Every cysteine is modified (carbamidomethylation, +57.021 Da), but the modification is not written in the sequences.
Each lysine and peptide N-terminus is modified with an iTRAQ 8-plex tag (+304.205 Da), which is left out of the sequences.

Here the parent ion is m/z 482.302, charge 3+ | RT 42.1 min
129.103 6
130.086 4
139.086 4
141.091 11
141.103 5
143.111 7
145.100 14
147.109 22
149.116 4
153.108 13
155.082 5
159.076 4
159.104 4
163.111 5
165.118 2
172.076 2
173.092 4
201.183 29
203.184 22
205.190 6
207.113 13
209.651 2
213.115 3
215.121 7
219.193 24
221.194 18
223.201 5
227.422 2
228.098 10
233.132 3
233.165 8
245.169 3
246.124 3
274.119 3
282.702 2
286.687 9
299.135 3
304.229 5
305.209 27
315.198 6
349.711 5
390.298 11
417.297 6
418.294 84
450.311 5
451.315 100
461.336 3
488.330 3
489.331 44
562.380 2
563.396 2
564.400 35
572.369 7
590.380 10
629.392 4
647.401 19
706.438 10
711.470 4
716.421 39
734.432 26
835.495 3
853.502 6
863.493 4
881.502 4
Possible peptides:
1. IATGSFLK: secure, 99%
Modifications: only the fixed ones
Monoisotopic mass: 1443.8911 Da
Explained intensity: 59%
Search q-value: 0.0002
Protein match: Bifunctional phosphoribosylaminoimidazole carboxylase/phosphoribosylaminoimidazole succinocarboxamide synthetase (LOC102182773, A0A452EBG6)
Protein's organism: Capra hircus
Measured neutral mass: 1443.884 Da
Residues whose order the peaks leave open: none
Labelled peaks:
155.082	int(AT-H2O)
159.076	int(TG)
173.092	int(AT)
282.702	y(2) 2+
305.209	cleaved tag
390.298	a(1)
418.294	b(1)
451.315	y(1)
461.336	a(2)
489.331	b(2)
562.380	a(3)
564.400	y(2)
572.369	b(3)-H2O
590.380	b(3)
629.392	b(4)-H2O
647.401	b(4)
706.438	a(5)
711.470	y(3)
716.421	b(5)-H2O
734.432	b(5)
853.502	a(6)
863.493	b(6)-H2O
881.502	b(6)

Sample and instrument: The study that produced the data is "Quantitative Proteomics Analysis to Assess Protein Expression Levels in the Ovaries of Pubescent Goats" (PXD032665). Taxon: Capra hircus. The study compares ovarian protein abundance between prepubertal and pubertal goats of an indigenous breed to find proteins linked to puberty onset. Left ovaries from three prepubertal and three pubertal goats were labelled with iTRAQ, pooled and analysed together by LC-MS/MS. Sample conditions: strain: Anhui white goat; material: ovary; itraq mix: prepubertal and pubertal ovaries. Digestion: trypsin. Note that the instrument was Q Exactive HF.